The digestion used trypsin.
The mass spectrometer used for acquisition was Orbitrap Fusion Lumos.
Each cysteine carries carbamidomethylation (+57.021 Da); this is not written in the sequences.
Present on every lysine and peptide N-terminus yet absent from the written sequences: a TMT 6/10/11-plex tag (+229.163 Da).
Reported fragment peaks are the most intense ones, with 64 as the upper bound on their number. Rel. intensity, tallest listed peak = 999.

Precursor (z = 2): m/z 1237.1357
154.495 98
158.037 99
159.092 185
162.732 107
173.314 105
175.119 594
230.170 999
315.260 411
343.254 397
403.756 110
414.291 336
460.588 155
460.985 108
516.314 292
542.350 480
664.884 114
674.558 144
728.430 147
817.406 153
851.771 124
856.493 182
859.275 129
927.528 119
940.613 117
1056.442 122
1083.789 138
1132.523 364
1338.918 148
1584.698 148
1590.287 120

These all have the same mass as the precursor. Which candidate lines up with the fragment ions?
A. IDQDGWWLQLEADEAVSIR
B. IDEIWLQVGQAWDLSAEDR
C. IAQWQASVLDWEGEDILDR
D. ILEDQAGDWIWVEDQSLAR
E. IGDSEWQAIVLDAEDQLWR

Candidate C. Per candidate, the matched b and y ions number 2 for A, 2 for B, 10 for C, 2 for D and 2 for E.

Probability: 99%
Fragment annotation:
- 159.09: W immonium
- 175.12: y1
- 230.17: cleaved tag
- 315.26: a1
- 343.25: b1
- 414.29: b2
- 516.31: y4
- 542.35: b3
- 728.43: b4
- 817.41: y7
- 856.49: b5
- 927.53: b6
- 1132.52: y9